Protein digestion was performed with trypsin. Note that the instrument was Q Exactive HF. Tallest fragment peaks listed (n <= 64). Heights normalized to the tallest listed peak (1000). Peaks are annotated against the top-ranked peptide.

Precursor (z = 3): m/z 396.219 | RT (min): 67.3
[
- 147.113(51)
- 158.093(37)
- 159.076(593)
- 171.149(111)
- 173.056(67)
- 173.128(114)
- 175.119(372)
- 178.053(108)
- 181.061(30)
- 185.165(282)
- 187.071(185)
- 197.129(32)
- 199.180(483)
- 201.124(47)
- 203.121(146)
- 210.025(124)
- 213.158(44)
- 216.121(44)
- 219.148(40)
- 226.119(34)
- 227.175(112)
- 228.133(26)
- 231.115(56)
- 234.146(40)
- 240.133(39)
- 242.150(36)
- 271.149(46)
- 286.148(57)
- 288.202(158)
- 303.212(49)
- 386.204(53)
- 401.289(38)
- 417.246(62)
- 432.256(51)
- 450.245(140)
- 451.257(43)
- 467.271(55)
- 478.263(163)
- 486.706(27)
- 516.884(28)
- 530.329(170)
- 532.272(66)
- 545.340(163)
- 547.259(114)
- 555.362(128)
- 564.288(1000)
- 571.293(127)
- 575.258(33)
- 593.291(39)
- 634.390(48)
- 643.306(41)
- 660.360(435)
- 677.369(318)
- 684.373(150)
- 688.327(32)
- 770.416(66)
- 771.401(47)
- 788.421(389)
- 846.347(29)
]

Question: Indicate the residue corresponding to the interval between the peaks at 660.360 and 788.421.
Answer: The spacing comes out at 128.061. That corresponds to glutamine (Q), residue mass 128.059.

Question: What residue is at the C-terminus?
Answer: K, that is, lysine.

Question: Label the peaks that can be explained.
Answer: y1+ = 147.113, a2+ = 159.076, b2+ = 187.071, y2+ = 303.212, y6-NH3++ = 386.204, y3+ = 432.256, y7++ = 451.257, y4+ = 545.340, y5+ = 660.360, y6-H2O+ = 770.416, y6-NH3+ = 771.401, y6+ = 788.421

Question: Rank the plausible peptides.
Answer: DAVIQDLERK
Estimated confidence: very strong

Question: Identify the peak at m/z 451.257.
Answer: That's y7++ at m/z 451.257, in other words the last 7 residues (IQDLERK), charge 2+.

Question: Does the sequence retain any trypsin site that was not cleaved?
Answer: missed=1; after R9.

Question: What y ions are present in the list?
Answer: y1, y2, y3, y4, y5, y6 and y7.